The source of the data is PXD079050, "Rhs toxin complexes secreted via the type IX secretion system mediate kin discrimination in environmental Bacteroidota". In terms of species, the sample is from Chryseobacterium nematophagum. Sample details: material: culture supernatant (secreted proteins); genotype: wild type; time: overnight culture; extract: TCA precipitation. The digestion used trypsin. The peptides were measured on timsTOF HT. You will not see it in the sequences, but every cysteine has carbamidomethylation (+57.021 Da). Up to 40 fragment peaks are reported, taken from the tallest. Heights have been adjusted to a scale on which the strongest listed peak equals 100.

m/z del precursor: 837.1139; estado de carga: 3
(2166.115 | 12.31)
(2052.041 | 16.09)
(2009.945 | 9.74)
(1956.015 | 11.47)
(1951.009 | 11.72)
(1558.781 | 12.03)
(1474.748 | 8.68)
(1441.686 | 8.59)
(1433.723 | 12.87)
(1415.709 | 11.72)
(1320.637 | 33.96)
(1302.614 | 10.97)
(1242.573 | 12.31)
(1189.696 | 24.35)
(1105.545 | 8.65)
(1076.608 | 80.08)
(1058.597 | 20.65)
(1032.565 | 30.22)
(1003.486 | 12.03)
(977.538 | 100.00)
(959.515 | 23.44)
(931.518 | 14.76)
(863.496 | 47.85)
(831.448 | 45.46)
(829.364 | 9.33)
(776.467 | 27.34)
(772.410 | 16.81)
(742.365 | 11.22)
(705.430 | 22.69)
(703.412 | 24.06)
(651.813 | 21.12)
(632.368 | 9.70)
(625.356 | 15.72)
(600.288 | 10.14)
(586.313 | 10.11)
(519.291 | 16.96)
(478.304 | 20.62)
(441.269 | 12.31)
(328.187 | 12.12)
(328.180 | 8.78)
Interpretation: VDILTTETMTNTLVNSAQVFAIK [99%]
Monoisotopic mass: 2508.3145 Da; Cleavages seen: 11 of 22
What each peak is: {"y4": 478.304, "y6": 705.430, "y7": 776.467, "y8": 863.496, "y9": 977.538, "y10": 1076.608, "y11": 1189.696, "b3": 328.187, "b4": 441.269, "b7": 772.410, "b10": 1105.545, "b12": 1320.637, "b13": 1433.723, "y10-18": 1058.597, "y19-17": 2052.041, "b6-18": 625.356, "b12-18": 1302.614, "b13-18": 1415.709}
Probably co-isolated: MASILAGATTTAGSEITVEALSSVAR (3+, m/z 836.44): y5 519.291, y7 703.412, y9 931.518, y10 1032.565